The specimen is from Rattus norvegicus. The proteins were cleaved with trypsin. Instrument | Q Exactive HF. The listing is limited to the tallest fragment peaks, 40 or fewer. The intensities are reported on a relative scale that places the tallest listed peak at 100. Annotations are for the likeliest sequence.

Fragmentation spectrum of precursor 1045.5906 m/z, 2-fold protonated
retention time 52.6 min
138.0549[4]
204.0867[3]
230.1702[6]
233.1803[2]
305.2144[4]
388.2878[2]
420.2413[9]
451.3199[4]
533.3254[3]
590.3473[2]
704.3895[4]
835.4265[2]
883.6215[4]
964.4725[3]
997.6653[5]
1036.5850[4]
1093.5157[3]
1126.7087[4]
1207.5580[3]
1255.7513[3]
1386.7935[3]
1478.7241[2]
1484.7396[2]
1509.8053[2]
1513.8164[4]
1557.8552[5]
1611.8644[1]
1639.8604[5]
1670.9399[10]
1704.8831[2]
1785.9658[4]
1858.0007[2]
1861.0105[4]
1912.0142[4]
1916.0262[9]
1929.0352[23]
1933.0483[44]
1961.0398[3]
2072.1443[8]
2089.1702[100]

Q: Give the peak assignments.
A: 451.3199: y1 +K[+304.2071]; 883.6215: y2 +K[+304.2071]; 997.6653: y3 +N; 1126.7087: y4 +E; 1255.7513: y5 +E; 1386.7935: y6 +M; 1557.8552: y8 +GN; 1670.9399: y9 +L; 420.2413: b1 +[+304.2071]-D; 533.3254: b2 +L; 590.3473: b3 +G; 704.3895: b4 +N; 835.4265: b5 +M; 964.4725: b6 +E; 1093.5157: b7 +E; 1207.5580: b8 +N; 1639.8604: b9 +K[+304.2071]; 1611.8644: a9; 1036.5850: parent-H2O²⁺; 305.2144: tag ion

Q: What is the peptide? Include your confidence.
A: [+304.2071]-DLGNMEENK[+304.2071]K[+304.2071]
Match confidence: high

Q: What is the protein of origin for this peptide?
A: CD166 antigen (Alcam, O35112), residues 564 to 573.